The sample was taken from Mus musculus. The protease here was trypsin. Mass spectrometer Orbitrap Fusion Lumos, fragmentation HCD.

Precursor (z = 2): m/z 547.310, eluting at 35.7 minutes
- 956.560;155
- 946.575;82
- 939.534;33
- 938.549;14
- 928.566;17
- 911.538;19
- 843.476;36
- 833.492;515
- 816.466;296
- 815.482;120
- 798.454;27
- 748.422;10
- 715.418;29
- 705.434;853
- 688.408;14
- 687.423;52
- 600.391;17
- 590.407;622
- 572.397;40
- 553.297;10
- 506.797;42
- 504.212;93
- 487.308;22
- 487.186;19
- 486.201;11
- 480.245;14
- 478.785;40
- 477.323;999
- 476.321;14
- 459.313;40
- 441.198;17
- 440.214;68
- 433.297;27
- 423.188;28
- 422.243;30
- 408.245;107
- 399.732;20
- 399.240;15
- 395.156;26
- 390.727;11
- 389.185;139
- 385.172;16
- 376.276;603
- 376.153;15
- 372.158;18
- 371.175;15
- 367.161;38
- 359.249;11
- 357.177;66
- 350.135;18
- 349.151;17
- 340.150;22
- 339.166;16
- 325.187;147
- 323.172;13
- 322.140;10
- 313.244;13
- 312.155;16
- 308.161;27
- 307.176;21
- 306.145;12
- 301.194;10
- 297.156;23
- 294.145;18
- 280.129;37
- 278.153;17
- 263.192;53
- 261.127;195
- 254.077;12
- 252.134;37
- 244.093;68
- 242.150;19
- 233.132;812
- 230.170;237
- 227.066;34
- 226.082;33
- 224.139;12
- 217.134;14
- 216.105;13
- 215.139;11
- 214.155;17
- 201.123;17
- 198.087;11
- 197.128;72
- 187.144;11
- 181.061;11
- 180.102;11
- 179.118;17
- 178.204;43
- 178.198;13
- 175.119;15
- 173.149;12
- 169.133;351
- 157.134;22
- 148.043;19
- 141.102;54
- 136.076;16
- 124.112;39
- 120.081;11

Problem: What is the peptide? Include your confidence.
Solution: M(+15.99)LQDLTK(+229.16) (confidence 0.99)

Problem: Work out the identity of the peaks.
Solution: 187.144 is int. LT-CO, 197.128 is b2-CH4SO, 214.155 is int. LQ-CO, 215.139 is int. LT, 230.170 is tag ion, 233.132 is a2, 242.150 is int. LQ, 244.093 is int. QD, 261.127 is b2, 325.187 is b3-CH4SO, 357.177 is int. LQD, 359.249 is y1-NH3, 371.175 is b3-H2O, 372.158 is b3-NH3, 376.276 is y1, 389.185 is b3, 408.245 is y5-H2O(2+), 440.214 is b4-CH4SO, 459.313 is y2-H2O, 477.323 is y2, 486.201 is b4-H2O, 487.186 is b4-NH3, 504.212 is b4, 553.297 is b5-CH4SO, 572.397 is y3-H2O, 590.407 is y3, 687.423 is y4-H2O, 688.408 is y4-NH3, 705.434 is y4, 815.482 is y5-H2O, 816.466 is y5-NH3, 833.492 is y5, 928.566 is y6-H2O, 946.575 is y6

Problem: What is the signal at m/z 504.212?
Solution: For m/z 504.212, the assignment is b4: the first 4 residues (MLQD), charge 1+.

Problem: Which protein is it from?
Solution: Glutamine-dependent NAD(+) synthetase (Nadsyn1, Q711T7), residues 146 to 152.